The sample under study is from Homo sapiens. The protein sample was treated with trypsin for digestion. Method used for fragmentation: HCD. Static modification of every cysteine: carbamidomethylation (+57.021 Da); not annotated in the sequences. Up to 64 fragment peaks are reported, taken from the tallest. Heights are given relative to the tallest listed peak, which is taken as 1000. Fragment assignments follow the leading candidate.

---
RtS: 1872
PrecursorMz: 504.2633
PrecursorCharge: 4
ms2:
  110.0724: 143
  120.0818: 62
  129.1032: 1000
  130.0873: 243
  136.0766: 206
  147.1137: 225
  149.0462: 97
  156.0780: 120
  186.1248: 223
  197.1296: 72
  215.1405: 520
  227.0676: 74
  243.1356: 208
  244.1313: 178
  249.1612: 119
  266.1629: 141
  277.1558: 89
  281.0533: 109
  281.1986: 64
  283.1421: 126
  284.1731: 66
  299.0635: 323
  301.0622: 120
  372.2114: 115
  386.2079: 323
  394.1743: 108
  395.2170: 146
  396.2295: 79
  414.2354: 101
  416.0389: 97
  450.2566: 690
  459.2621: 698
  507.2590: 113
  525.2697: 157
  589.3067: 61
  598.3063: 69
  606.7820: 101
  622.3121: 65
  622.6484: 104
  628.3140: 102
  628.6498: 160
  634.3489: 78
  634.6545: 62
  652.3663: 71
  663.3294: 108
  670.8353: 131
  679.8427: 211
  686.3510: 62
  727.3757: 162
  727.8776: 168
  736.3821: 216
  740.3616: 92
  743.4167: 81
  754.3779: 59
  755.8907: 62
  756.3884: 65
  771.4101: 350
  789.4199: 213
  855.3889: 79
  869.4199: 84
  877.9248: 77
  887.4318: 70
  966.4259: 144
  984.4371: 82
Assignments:
147.1137 → y1 +K
284.1731 → y2 +H
789.4199 → y5 +RWY
395.2170 → y5++
459.2621 → y6++ +K
598.3063 → y8++ +YD
679.8427 → y9++ +Y
736.3821 → y10++ +L
243.1356 → b2 +IE
129.1032 → y1-H2O
130.0873 → y1-NH3
266.1629 → y2-H2O
589.3067 → y8-H2O++
670.8353 → y9-H2O++
727.3757 → y10-H2O++
525.2697 → b5-H2O
215.1405 → a2
414.2354 → internal-DGKL
634.3489 → internal-KRWY
110.0724 → imm H
136.0766 → imm Y
727.8776 → y10-H2O++ M+1
Candidates: {"IEDGKLYYDKRWYHK": 0.99}
Modifications: none; Chemical formula: C95H136N24O25; Calculated mass: 2013.0108 Da; Error: +6.6 ppm; Explained intensity: 49%; Measured neutral mass: 2013.024 Da; Order not shown by the fragments: I1-E2, D3-K5, Y8-D9, R11-Y13